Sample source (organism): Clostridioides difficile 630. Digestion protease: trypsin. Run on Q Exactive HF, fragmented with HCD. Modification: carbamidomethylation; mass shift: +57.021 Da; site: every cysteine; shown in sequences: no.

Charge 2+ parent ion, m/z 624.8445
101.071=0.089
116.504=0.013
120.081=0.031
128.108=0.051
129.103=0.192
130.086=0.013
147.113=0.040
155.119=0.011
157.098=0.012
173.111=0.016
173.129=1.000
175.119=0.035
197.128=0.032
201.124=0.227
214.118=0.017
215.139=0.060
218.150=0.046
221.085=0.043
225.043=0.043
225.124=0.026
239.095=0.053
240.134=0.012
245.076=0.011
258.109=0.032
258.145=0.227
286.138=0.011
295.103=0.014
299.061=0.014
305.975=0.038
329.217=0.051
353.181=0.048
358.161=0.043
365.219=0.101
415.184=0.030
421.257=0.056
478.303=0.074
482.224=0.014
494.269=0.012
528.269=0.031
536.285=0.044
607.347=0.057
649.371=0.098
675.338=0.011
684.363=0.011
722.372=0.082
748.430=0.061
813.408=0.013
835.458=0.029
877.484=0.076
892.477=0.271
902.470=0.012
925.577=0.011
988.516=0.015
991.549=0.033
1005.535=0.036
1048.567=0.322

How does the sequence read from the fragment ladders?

The precursor at m/z 624.8445 with charge 2+ has a neutral mass of 1247.674 Da.

y series, read from the C-terminus, beginning at water plus a proton (19.018):
y1 147.113: +128.095 = K
y2 218.150: +71.037 = A
y3 365.219: +147.069 = F
y4 478.303: +113.084 = L/I
y5 607.347: +129.044 = E
y6 722.372: +115.025 = D
y7 835.458: +113.086 = L/I
y8 892.477: +57.019 = G
y9 991.549: +99.072 = V
y10 1048.567: +57.018 = G
Mass difference, last y ion to MH+: 200.11 = a gap that could be L/I + S, or T + V

In the b series, reading runs from the N-terminus and begins at a proton (1.007):
b2 201.124: +200.117 = a gap that could be L/I + S, or T + V
b3 258.145: +57.021 = G

Combined: <200.117>GVGLDELFAK. These steps give only the mass of each gap. I and L are not distinguished.

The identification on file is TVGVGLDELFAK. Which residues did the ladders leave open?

The gap of 200.117 is TV, calculated 200.116.
Peptide mass: 1247.676 Da (calculated).

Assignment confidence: 0.99
Marked peaks:
y1 147.113
y2 218.150
y3 365.219
y4 478.303
y5 607.347
y6 722.372
y7 835.458
y8 892.477
y9 991.549
y10 1048.567
b2 201.124
b3 258.145
y1-H2O 129.103
y1-NH3 130.086
b3-H2O 240.134
a2 173.129
VG internal 157.098
GVG internal 214.118
DE internal 245.076
GLD internal 286.138
LDE internal 358.161
GLDE internal 415.184
F immonium 120.081